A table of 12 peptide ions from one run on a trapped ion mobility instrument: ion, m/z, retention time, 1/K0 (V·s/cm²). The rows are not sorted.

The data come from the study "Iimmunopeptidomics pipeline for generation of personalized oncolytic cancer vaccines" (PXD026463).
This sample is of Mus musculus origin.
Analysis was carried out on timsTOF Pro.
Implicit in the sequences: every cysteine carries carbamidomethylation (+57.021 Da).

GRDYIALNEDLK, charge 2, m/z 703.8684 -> 1/K0 1.026, RT 16.8 min
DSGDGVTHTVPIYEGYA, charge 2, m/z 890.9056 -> 1/K0 1.112, RT 21.7 min
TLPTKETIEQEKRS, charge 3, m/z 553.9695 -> 1/K0 0.873, RT 10.4 min
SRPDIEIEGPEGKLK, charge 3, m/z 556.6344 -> 1/K0 0.923, RT 14.5 min
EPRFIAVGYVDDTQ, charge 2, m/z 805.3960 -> 1/K0 1.092, RT 22.0 min
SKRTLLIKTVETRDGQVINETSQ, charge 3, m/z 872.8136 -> 1/K0 1.016, RT 17.5 min
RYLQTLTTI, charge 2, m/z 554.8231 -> 1/K0 0.912, RT 19.8 min
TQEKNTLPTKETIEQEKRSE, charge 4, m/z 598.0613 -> 1/K0 0.887, RT 10.5 min
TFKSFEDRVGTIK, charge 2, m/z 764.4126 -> 1/K0 1.089, RT 14.6 min
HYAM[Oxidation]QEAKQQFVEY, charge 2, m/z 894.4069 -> 1/K0 1.122, RT 13.8 min
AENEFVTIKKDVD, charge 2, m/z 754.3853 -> 1/K0 1.051, RT 15.5 min
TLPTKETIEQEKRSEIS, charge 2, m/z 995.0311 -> 1/K0 1.241, RT 12.7 min